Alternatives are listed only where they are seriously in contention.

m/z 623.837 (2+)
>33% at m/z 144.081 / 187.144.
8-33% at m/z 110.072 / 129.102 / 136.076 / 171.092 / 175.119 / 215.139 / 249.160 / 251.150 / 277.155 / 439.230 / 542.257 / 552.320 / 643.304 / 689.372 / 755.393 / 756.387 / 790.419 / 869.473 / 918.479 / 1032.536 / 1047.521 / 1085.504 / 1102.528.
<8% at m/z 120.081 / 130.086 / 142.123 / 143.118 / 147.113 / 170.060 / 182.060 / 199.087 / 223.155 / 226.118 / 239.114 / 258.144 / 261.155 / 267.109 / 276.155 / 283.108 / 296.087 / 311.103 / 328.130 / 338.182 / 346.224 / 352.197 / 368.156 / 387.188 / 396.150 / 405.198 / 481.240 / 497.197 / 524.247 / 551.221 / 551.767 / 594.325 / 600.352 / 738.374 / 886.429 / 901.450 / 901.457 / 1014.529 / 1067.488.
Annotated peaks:
m/z 147.113: y(1)
m/z 276.155: y(2)
m/z 405.198: y(3)
m/z 542.257: y(4)
m/z 643.304: y(5)
m/z 756.387: y(6)
m/z 869.473: y(7)
m/z 1032.536: y(8)
m/z 215.139: b(2)
m/z 129.102: y(1)-H2O
m/z 130.086: y(1)-NH3
m/z 258.144: y(2)-H2O
m/z 387.188: y(3)-H2O
m/z 524.247: y(4)-H2O
m/z 738.374: y(6)-H2O
m/z 1014.529: y(8)-H2O
m/z 187.144: a(2)
m/z 239.114: TH internal
m/z 249.160: IY-CO internal
m/z 267.109: HE internal
m/z 277.155: IY internal
m/z 352.197: ITH internal
m/z 368.156: THE internal
m/z 396.150: HEE internal
m/z 481.240: ITHE internal
m/z 497.197: THEE internal
m/z 110.072: immonium H
m/z 136.076: immonium Y
Possible peptides:
1. TIYLITHEEK - 99%
Modified residues: none
Share of listed intensity explained: 55%
Backbone bonds with an ion: 8 of 9
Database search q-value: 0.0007
Precursor neutral mass: 1245.659 Da
Residues the ladder does not order: T1-I2

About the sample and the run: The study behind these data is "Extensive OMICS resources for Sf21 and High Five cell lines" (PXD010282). The study's record names Spodoptera frugiperda and Trichoplusia ni. The sample: strain: Sf21; material: cells; extract: tryptic peptides, high pH reversed-phase prefractionated; method: MaxQuant Andromeda peak list, HCD FTMS. Digestion enzyme: trypsin. These are deconvoluted peaks, so an ion of higher charge, the precursor included, can appear at its 1+ m/z.